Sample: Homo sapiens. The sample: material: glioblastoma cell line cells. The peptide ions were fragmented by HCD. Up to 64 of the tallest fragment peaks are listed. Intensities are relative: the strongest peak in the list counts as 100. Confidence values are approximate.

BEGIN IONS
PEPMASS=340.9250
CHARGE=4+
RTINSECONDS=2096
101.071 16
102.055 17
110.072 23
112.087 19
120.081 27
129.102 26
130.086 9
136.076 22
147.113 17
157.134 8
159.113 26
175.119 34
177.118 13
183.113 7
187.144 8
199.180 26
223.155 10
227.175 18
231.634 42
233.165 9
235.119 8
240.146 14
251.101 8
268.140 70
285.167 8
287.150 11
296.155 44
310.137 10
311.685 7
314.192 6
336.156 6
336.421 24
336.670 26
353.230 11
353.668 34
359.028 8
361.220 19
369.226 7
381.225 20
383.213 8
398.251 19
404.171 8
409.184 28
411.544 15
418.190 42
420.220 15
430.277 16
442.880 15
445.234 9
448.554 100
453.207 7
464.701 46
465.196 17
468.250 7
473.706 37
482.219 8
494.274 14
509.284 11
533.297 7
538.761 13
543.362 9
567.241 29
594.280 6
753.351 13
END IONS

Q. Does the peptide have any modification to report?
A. No, there is none to report.

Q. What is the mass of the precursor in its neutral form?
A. By the relation M = (m/z − 1.00728) × 4, M is 1359.671 Da.

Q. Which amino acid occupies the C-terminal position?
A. It is arginine (R).

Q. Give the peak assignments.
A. [(101.071, "a1"), (102.055, "immonium E"), (112.087, "immonium R-NH3"), (175.119, "y1"), (231.634, "y3^2+"), (268.140, "b2-NH3"), (285.167, "b2"), (287.150, "y4-H2O^2+"), (296.155, "y4^2+"), (314.192, "y2-NH3"), (336.421, "precursor-H2O^4+"), (336.670, "precursor-NH3^4+"), (353.668, "y5^2+"), (381.225, "b3-NH3"), (398.251, "b3"), (409.184, "y6-H2O^2+"), (411.544, "y9^3+"), (418.190, "y6^2+"), (445.234, "y3-NH3"), (473.706, "y7-NH3^2+"), (482.219, "y7^2+"), (509.284, "b4-NH3"), (538.761, "y8^2+"), (753.351, "b6-NH3")]

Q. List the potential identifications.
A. QRLQEDEMRR, 0.99

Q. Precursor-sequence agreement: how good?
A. Against the calculated m/z of 340.9242, the error is +2.3 ppm.

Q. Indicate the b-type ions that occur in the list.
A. b2 and b3.

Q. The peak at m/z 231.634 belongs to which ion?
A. Peak at m/z 231.634, assigned y3^2+: the last 3 residues (MRR), charge 2+.